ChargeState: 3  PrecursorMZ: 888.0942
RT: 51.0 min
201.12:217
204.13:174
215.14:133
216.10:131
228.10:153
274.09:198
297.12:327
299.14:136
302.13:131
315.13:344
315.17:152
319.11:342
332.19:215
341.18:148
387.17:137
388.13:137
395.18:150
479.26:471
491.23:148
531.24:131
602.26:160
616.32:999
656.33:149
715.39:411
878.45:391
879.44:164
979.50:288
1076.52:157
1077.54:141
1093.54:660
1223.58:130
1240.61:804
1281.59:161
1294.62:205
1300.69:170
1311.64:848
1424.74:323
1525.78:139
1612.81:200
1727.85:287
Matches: none found
Measured neutral mass: 2661.261 Da

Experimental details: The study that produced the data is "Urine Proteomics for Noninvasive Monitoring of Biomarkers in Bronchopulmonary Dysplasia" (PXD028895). Material from Homo sapiens was analysed. Experimental condition: material: urine; time: within 72 hours of birth; extract: MStern Blotting tryptic digest. Proteins were subjected to digestion with trypsin. Instrument and fragmentation method: Q Exactive, HCD.